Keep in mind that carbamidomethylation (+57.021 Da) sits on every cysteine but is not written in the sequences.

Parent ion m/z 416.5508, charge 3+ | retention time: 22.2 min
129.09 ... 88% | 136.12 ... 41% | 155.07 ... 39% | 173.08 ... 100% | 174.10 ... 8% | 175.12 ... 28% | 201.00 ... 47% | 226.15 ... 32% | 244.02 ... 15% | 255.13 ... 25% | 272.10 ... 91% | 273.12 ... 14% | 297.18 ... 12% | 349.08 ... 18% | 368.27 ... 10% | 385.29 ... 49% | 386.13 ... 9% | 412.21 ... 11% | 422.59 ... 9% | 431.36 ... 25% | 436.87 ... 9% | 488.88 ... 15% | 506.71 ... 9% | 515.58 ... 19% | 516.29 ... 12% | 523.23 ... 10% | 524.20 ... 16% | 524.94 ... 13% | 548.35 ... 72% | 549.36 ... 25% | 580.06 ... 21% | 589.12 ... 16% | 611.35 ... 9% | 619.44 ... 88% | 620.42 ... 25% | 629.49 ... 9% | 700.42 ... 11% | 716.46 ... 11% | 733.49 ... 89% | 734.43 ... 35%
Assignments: 136.12 -> immonium Y, 173.08 -> a2, 175.12 -> y1, 201.00 -> b2, 244.02 -> a3, 255.13 -> y2-NH3 or b3-NH3, 272.10 -> y2 or b3, 368.27 -> y3-NH3, 385.29 -> y3, 386.13 -> y3 M+1, 431.36 -> y7^2, 488.88 -> b9^2 or y8^2, 524.20 -> y9^2, 548.35 -> y4, 549.36 -> y4 M+1, 589.12 -> y10^2, 611.35 -> b6-H2O, 619.44 -> y5, 620.42 -> y5 M+1, 629.49 -> b6, 700.42 -> b7, 733.49 -> y6, 734.43 -> y6 M+1
Potential peptides:
1. AEADKNAYIPR [0.99]
Modified residues: none
Monoisotopic mass: 1246.6306 Da
Matched intensity: 72%
Cleavages seen: 8 of 10
Protein match: Large ribosomal subunit protein uL5 (rplE, A0A1S1P4W9)
Protein's organism: Methylorubrum extorquens
Observed mass: 1246.631 Da

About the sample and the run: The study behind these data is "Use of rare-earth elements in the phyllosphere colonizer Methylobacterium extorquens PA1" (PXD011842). The biological source of the sample is Methylorubrum extorquens PA1. The sample: strain: PA1; material: bacterial cells. Digestion protease: trypsin. MS2 spectra: HCD, acquired on Orbitrap Fusion. Fragment m/z values are accurate only to about 0.5.